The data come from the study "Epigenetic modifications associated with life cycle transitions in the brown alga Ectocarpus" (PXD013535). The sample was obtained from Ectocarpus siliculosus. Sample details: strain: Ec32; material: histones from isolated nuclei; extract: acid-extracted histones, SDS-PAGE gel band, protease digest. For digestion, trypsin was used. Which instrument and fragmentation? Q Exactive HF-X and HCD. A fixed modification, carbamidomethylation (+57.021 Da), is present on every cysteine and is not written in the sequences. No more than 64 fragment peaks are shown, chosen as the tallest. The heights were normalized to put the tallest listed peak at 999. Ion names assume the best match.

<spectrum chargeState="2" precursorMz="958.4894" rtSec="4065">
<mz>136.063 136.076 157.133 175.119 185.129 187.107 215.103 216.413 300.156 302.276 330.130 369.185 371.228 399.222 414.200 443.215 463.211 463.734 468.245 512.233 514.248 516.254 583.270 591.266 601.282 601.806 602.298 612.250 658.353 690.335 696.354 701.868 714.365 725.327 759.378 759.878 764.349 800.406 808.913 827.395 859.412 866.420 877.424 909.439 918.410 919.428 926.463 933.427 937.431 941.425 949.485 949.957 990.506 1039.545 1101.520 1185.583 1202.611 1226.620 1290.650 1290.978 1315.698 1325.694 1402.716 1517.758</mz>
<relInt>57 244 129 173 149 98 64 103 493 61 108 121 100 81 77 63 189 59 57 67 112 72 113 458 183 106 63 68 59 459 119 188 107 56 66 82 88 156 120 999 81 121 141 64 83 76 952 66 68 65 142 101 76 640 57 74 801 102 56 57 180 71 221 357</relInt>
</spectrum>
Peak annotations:
463.211 → y3 +CNR(me)
591.266 → y4 +Q
690.335 → y5 +V
827.395 → y6 +H
926.463 → y7 +V
1039.545 → y8 +I
1202.611 → y9 +Y
601.806 → y9^2
1315.698 → y10 +L
658.353 → y10^2
1402.716 → y11 +S
701.868 → y11^2
1517.758 → y12 +D
759.378 → y12^2
808.913 → y13^2 +V
866.420 → y14^2 +D
185.129 → b2 +AL
300.156 → b3 +D
399.222 → b4 +V
514.248 → b5 +D
601.282 → b6 +S
714.365 → b7 +L
877.424 → b8 +Y
990.506 → b9 +I
1226.620 → b11 +VH
1325.694 → b12 +V
909.439 → y7-17
1185.583 → y9-17
800.406 → y13-17^2
583.270 → b6-18
696.354 → b7-18
859.412 → b8-18
157.133 → a2
371.228 → a4
949.485 → p-18^2
949.957 → p-17^2
187.107 → DV-28 internal
215.103 → DV internal
330.130 → DVD internal
443.215 → LDVD internal
136.076 → imm. Y
759.878 → y12^2+i
First choice: ALDVDSLYIVHVQCNR(me), 0.99
PTMs: methylation on R16 | Molecular formula: C83H134N24O26S | Theoretical neutral mass: 1914.9622 Da | Precursor error: +1.1 ppm | Backbone bonds with an ion: 12 of 15 | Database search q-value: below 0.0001 | Source protein: 60S ribosomal protein L17 (Esi_0263_0041, D7FU31) | Protein positions: 130-145 | Protein's organism: Ectocarpus siliculosus